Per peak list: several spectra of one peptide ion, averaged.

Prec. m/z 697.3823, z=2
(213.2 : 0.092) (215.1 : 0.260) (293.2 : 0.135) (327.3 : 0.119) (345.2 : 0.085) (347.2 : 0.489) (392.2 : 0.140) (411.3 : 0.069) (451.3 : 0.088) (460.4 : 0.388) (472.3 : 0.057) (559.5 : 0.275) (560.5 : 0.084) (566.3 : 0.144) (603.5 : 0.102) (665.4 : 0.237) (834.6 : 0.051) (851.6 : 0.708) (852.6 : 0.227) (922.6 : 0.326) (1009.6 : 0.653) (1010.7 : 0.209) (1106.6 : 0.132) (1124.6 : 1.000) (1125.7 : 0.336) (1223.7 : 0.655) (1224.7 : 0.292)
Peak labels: y3 +SLK (347.2), y4 +I (460.4), y5 +V (559.5), y6^2+ +E (345.2), y7 +Y (851.6), y8 +A (922.6), y9 +S (1009.6), y10 +D (1124.6), y11 +V (1223.7), b5 (472.3), y7-17 (834.6), y11-18^2+ (603.5), y10-18 or a11 (1106.6), y5 isotope (560.5), y7 isotope (852.6), y9 isotope (1010.7), y10 isotope (1125.7), y11 isotope (1224.7)
Peptide matches:
  AVVDSAYEVISLK | 0.99
Formula: C63H104N14O21; Matched intensity: 83%; Bond coverage: 9 of 12

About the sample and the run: Biological source: Zea mays. Fragmented by HCD. The fragment scans are low resolution (about ±0.5 m/z).